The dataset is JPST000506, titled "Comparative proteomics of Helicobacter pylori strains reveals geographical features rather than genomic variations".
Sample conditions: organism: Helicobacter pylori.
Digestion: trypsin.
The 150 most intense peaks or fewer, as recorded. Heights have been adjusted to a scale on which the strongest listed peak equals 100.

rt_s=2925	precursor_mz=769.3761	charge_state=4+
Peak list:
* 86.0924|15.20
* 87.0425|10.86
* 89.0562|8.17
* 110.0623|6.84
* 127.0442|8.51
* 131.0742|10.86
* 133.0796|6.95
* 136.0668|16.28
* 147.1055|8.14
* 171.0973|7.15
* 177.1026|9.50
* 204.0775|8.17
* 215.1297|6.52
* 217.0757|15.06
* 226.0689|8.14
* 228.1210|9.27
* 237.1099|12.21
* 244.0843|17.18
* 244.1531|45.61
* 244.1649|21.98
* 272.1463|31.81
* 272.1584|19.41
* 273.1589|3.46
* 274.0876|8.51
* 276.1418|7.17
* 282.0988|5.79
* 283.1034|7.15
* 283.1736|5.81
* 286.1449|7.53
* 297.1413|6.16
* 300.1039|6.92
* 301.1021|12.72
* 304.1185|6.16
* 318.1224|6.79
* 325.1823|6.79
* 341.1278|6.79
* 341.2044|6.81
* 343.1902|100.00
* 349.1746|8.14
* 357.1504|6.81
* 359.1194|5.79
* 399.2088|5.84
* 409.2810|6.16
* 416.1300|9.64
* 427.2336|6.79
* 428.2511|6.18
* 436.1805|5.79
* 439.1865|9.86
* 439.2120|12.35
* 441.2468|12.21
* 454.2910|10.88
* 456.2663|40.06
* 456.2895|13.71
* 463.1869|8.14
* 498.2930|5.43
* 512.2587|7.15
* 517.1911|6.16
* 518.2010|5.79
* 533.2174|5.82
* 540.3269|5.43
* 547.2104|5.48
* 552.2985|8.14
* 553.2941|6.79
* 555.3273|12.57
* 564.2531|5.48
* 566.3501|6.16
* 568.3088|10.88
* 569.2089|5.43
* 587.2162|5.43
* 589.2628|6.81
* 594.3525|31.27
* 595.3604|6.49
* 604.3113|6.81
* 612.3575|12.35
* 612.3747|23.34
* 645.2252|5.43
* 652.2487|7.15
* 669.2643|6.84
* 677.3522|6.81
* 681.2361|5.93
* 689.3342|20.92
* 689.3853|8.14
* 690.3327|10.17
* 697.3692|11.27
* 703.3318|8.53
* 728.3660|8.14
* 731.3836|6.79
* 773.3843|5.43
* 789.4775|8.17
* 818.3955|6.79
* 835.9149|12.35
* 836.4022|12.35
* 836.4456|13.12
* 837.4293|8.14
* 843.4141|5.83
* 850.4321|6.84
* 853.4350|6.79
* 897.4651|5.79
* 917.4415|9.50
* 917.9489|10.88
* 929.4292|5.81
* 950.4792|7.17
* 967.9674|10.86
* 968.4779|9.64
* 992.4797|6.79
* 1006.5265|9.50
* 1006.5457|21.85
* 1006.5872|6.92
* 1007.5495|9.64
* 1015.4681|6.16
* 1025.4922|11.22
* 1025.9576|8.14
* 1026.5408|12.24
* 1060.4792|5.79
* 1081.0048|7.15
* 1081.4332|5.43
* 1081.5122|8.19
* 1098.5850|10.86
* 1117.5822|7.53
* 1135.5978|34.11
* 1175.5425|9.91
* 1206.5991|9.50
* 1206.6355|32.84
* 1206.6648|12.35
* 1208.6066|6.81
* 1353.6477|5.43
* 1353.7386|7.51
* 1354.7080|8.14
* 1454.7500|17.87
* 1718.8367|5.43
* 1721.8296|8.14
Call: (cam)-TIALVGLGDQDTYSETFAEGIFHIYEK, probability 60%
Measured neutral mass: 3073.475 Da
Labelled peaks:
244.1649	a2
272.1584	b2
273.1589	b2 iso1
325.1823	b3-H2O
359.1194	internal-DQD
439.2120	y3
456.2895	b4
552.2985	y4
594.3525	b6-H2O
595.3604	b6-H2O iso1
612.3747	b6
677.3522	y11 2+
835.9149	y14 2+
836.4456	y6
917.4415	y15 2+
917.9489	y15 2+ iso1
967.9674	y16 2+
1006.5265	y8
1025.4922	y17 2+
1081.0048	y18-NH3 2+
1081.5122	y18-NH3 2+ iso1
1117.5822	y9-H2O
1135.5978	y9
1175.5425	y20 2+
1206.5991	y10
1454.7500	y12
1721.8296	b16